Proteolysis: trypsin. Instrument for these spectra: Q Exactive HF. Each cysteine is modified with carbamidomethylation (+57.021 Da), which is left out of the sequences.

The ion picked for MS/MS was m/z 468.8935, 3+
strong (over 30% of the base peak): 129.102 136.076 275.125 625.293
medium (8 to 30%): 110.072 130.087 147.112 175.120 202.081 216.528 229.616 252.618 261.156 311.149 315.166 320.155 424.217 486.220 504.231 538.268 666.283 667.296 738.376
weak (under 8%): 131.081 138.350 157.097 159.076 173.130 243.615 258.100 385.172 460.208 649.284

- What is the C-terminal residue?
  The residue is lysine (K).

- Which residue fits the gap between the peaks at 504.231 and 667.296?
  The spacing comes out at 163.065. That corresponds to tyrosine (Y), residue mass 163.063.

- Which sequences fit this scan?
  HHQTYVTNYNK
Confidence: high

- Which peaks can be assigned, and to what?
  147.11 (y1), 261.16 (y2), 131.08 (y2++), 424.22 (y3), 538.27 (y4), 320.16 (y5++), 738.38 (y6), 275.13 (b2), 504.23 (b4), 252.62 (b4++), 667.30 (b5), 129.10 (y1-H2O), 130.09 (y1-NH3), 311.15 (y5-H2O++), 625.29 (y10-H2O++), 385.17 (b3-H2O), 486.22 (b4-H2O), 243.62 (b4-H2O++), 649.28 (b5-H2O), 315.17 (int(VTN)), 110.07 (immonium H), 136.08 (immonium Y)

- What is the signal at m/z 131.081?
  At m/z 131.081 the ion is y2++, which denotes the last 2 residues (NK), charge 2+.

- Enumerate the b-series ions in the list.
  b2, b4 and b5.